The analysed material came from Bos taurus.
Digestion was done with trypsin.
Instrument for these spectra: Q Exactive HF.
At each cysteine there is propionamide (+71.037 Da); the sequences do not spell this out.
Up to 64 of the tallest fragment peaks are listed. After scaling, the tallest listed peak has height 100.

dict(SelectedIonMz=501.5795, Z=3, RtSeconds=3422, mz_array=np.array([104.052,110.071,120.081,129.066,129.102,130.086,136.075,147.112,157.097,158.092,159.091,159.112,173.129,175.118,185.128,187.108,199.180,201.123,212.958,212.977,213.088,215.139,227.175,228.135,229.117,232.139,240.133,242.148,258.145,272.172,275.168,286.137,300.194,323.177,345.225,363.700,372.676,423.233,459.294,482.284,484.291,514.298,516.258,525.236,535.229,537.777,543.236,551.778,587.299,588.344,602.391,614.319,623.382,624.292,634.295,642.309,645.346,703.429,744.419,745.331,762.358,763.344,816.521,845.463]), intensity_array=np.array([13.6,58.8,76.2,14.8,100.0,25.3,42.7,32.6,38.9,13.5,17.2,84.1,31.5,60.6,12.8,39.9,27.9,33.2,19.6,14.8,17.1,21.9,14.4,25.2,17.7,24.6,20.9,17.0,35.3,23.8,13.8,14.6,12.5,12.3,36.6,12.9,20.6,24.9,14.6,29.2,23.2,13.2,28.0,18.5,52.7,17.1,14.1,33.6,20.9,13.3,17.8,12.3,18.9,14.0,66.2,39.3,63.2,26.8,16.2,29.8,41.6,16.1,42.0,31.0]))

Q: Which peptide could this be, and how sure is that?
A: {"QDLADVVQVCEGR": 0.99}

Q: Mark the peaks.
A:
y5: 634.30
y1: 175.12
y4: 535.23
y6: 762.36
b6: 642.31
y6-NH3: 745.33
y2: 232.14
y6-H2O++: 372.68
b5-H2O: 525.24
internal ADV: 286.14
b5: 543.24
b6-H2O: 624.29
y1-NH3: 158.09

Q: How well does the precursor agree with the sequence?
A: m/z calculated: 501.5804. Resulting error: -1.9 ppm.